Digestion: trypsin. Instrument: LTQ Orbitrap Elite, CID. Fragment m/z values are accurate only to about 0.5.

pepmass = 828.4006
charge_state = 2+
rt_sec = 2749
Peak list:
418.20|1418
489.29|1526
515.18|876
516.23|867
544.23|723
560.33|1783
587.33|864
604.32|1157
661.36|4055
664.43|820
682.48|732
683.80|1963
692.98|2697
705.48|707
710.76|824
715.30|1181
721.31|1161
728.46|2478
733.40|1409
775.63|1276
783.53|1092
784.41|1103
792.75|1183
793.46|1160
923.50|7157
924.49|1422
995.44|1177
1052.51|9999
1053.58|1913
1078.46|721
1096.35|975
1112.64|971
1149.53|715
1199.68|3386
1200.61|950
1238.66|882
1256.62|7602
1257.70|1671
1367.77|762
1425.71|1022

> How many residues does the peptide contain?
Number of residues: 16.

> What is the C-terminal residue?
Residue: lysine (K).

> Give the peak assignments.
418.20 = y4, 489.29 = y5, 560.33 = y6, 661.36 = y7, 923.50 = y9, 1052.51 = y10, 1199.68 = y11, 1256.62 = y12, 692.98 = y13^2, 728.46 = y14^2, 604.32 = b6, 733.40 = b7, 995.44 = b9, 683.80 = y13-18^2, 587.33 = b6-17, 715.30 = b7-18, 1078.46 = b10-18, 1149.53 = b11-18, 705.48 = a7, 1238.66 = b12 or y12-18, 924.49 = y9 iso1, 1053.58 = y10 iso1, 1200.61 = y11 iso1, 1257.70 = y12 iso1

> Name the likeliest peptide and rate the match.
AEAQGFEVYTAAEAAK
Estimated confidence: 99%

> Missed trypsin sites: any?
No site was missed.